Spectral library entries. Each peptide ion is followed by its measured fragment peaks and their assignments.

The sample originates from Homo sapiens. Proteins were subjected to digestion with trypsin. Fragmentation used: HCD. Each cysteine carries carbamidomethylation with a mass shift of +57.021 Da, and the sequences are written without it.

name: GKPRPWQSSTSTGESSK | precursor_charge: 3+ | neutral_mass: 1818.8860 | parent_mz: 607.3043
m/z;RA %;ion
110.07;12;
112.09;1;Imm-R-NH3
129.10;100;y1-H2O+
130.07;1;
130.09;5;y1-NH3+
141.10;3;
147.11;4;y1+
149.04;7;
160.50;2;
160.52;2;
166.06;2;
167.06;8;
168.31;1;
169.10;3;b2-NH3+
175.12;3;
186.12;13;b2+
216.13;1;y2-H2O+
221.08;13;
221.10;3;
225.04;23;
227.10;2;
234.14;2;y2+
235.12;2;
239.09;27;
254.16;9;
277.66;2;
281.05;2;
295.10;7;
299.06;14;
313.11;2;
321.17;3;y3+
357.85;1;
369.12;2;
372.87;1;
507.23;3;y5+
524.63;3;
534.97;2;
548.26;2;
554.28;2;b10-H2O++
583.22;2;
589.76;2;
642.04;2;
665.35;7;internal PRPWQ
695.31;4;y7+
715.34;2;
737.89;2;
752.39;2;internal PRPWQS
796.37;6;y8+
799.88;2;
808.89;3;y15-H2O++
809.38;12;y15-NH3++
817.75;2;
817.89;59;y15++
882.43;2;
883.41;4;y9+
886.45;2;
970.42;3;y10+
979.48;2;
1530.02;2;
END
Confidence in the match: 99%

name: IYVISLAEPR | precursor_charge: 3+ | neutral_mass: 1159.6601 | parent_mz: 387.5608
m/z;RA %;ion
101.07;2;
102.06;11;Imm-E
104.05;3;
110.07;5;
112.09;3;Imm-R-NH3
115.09;2;
116.07;3;
120.08;39;
129.07;4;
129.10;7;
130.05;4;
130.07;5;
130.09;4;
136.08;29;Imm-Y
136.59;1;y2++
140.08;3;
143.12;1;
145.06;3;
147.11;7;
155.08;3;
157.13;3;internal LA-CO
158.04;4;
158.09;5;y1-NH3+
159.08;4;
159.09;16;
170.06;3;
173.09;8;internal AE-CO
173.13;10;internal IS-CO
175.11;2;
175.12;45;y1+
181.06;1;
181.10;1;
185.13;3;internal LA
185.16;13;internal VI-CO
187.07;5;
187.09;5;
187.11;2;
197.13;3;
198.09;2;
199.18;7;
201.09;6;internal AE
201.12;16;internal IS
202.08;2;
203.07;3;
208.11;3;
213.07;17;
213.16;14;internal VI
215.14;2;
216.11;3;
217.08;3;
227.18;3;
231.06;2;
235.14;11;internal YV-CO
240.10;4;
240.13;1;
241.06;11;
241.08;2;
241.13;1;
244.11;5;
246.16;5;
249.16;19;a2+
254.16;3;y2-H2O+
255.14;17;y2-NH3+
258.11;2;
258.15;2;
258.16;12;
263.14;9;internal YV
272.17;100;y2+
277.15;34;b2+
282.18;5;internal VIS-H2O
286.16;4;
296.20;10;internal ISL-H2O
300.19;4;internal VIS
314.21;2;internal ISL
319.17;1;
331.20;2;
346.18;6;
355.07;7;
364.19;3;
366.18;2;
370.19;3;
370.24;4;
371.23;3;
376.22;18;b3+
383.20;6;y3-H2O+
395.26;3;
401.21;12;y3+
432.23;16;
437.21;1;
445.25;9;
459.26;6;
463.25;3;internal YVIS
472.25;54;y4+
489.31;1;b4+
531.31;1;
550.30;7;
558.33;5;b5-H2O+
585.33;8;y5+
672.37;11;y6+
785.45;5;y7+
END
Confidence in the match: 99%